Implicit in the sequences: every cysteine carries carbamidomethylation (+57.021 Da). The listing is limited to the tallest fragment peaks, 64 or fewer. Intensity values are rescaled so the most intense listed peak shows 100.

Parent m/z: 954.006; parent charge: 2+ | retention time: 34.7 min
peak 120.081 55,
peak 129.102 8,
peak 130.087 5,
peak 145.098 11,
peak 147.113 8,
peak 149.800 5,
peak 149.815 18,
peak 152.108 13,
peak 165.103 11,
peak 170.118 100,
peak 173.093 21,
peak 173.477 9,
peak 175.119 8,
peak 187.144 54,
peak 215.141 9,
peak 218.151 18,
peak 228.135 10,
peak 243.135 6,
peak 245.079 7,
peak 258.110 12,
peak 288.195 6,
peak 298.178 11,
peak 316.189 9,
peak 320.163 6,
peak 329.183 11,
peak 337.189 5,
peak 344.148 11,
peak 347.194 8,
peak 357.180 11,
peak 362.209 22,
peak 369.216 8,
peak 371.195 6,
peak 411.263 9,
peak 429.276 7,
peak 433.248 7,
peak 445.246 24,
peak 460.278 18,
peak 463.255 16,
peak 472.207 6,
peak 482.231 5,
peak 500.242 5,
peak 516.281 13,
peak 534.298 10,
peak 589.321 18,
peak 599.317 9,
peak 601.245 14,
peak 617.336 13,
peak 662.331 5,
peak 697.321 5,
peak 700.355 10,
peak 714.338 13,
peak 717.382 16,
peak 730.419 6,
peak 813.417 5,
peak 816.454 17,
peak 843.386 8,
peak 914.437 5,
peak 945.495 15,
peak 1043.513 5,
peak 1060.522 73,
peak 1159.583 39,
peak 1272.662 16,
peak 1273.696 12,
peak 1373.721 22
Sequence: TAFK(hib)TLVDEVQELEAK
Posterior probability: 90%
Close rivals: none in contention
Modifications: hydroxyisobutyrylation on K4 | Formula: C85H139N19O30 | Backbone bonds with an ion: 14 of 15 | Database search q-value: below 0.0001 | Protein: Phospholipid-transporting ATPase IA (Atp8a1, P70704) | Position in protein: 1075-1090 | Order not fixed by the main ion series: T1-A2
Labelled peaks: imm(F) 120.081, y1-H2O 129.102, y1-NH3 130.087, a2 145.098, y1 147.113, b2 173.093, int. TL-CO 187.144, int. TL 215.141, y2 218.151, int. VQ 228.135, int. EL 243.135, int. DE 245.079, int. QE 258.110, int. K(hib)T-CO 288.195, int. K(hib)T-H2O 298.178, int. K(hib)T 316.189, b3 320.163, y3-H2O 329.183, int. VDE 344.148, y3 347.194, int. EVQ 357.180, int. FK(hib) 362.209, int. QEL 371.195, int. AFK(hib) 433.248, int. FK(hib)T-H2O 445.246, y4 460.278, int. FK(hib)T 463.255, int. DEVQ 472.207, b4-H2O 516.281, b4 534.298, y5 589.321, b5-H2O 617.336, y6-NH3 700.355, y6 717.382, b6-H2O 730.419, y7 816.454, y8 945.495, y9 1060.522, y10 1159.583, y11 1272.662, y12 1373.721

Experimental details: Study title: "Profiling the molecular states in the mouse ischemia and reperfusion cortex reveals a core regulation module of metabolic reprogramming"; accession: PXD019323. The sample comes from Mus musculus. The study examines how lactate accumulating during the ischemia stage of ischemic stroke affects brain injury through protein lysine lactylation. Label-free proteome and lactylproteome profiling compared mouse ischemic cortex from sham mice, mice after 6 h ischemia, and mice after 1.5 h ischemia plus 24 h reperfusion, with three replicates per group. The digestion used trypsin. Recorded with HCD fragmentation (instrument: Q Exactive Plus).